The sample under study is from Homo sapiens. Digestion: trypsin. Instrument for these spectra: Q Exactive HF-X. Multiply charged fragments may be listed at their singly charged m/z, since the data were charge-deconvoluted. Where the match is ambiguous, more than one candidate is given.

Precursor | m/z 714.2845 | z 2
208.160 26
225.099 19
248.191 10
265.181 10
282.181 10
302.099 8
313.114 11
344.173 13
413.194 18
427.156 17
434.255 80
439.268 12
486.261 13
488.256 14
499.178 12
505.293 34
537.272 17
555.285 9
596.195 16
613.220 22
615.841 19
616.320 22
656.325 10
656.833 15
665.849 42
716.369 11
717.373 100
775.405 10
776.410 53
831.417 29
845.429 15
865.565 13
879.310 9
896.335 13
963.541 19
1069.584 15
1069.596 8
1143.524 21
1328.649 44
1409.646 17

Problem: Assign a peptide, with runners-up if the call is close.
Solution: DADS(+79.97)QNPDAPEGK(+4.03), 0.99

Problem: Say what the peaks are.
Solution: 208.160 (y2), 302.099 (b3), 434.255 (y4), 499.178 (b5-H3PO4), 505.293 (y5), 613.220 (b6-H3PO4), 717.373 (y7), 831.417 (y8), 896.335 (b9-H3PO4), 1143.524 (y11-H3PO4)

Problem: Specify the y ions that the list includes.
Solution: y2, y4, y5, y7 and y8.

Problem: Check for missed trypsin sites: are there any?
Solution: None present.

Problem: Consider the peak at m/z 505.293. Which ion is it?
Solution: For m/z 505.293, the assignment is y5: the last 5 residues (APEGK), charge 1+.

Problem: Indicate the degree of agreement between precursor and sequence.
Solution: Using the theoretical m/z of 714.2848, one obtains an error of -0.5 ppm.